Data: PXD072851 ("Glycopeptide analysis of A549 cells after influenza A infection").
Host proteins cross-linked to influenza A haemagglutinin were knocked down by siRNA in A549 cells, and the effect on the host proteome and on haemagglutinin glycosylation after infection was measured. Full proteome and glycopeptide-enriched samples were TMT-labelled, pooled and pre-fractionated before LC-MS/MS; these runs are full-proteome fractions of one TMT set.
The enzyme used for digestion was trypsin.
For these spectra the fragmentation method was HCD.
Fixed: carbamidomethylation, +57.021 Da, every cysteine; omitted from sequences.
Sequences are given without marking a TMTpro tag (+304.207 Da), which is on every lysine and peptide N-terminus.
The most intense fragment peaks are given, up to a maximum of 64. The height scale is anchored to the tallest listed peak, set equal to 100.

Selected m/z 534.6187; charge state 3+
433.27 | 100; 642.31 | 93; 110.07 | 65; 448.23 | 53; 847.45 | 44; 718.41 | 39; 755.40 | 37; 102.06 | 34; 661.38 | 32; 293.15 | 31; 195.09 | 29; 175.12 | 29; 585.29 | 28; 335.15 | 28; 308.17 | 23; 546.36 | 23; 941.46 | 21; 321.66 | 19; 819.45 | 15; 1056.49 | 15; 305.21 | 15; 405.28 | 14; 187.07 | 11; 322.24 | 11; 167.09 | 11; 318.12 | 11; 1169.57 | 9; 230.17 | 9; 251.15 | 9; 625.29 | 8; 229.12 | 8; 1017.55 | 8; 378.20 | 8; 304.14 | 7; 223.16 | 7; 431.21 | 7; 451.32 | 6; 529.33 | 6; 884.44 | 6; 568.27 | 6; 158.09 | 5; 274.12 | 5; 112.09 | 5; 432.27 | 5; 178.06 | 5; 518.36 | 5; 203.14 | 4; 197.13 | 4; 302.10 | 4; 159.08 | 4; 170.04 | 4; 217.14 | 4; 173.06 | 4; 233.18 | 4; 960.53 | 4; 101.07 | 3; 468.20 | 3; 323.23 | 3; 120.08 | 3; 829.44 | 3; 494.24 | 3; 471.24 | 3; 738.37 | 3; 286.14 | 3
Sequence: QLDGELGHLCR, firm, 99%
Error: +1.7 ppm
Bonds covered: 10 of 10
Protein match: 5-taurinomethyluridine-[tRNA] synthase subunit GTPB3, mitochondrial (GTPBP3, Q969Y2)
Position in protein: 179-189
Species: Homo sapiens
Order taken from the database: none
Fragment assignments:
y1 175.12
y2 335.15
y3 448.23
y4 585.29
y4++ 293.15
y5 642.31
y5++ 321.66
y6 755.40
y6++ 378.20
y7 884.44
y8 941.46
y8++ 471.24
y9 1056.49
y10 1169.57
b1 433.27
b2 546.36
b3 661.38
b4 718.41
b5 847.45
b6 960.53
b7 1017.55
y1-NH3 158.09
y2-NH3 318.12
y3-NH3 431.21
y4-NH3 568.27
y5-NH3 625.29
y6-NH3 738.37
b2-NH3 529.33
b5-H2O 829.44
a1 405.28
a2 518.36
a5 819.45
int(GE-CO) 159.08
int(GH-CO) 167.09
int(DG) 173.06
int(GE) 187.07
int(GH) 195.09
int(HL-CO) 223.16
int(LD) 229.12
int(HL) 251.15
int(LC) 274.12
int(LDG) 286.14
int(DGE) 302.10
int(LGH) 308.17
int(GHLC) 468.20
immonium Q 101.07
immonium E 102.06
immonium H 110.07
immonium R-NH3 112.09
cleaved tag 305.21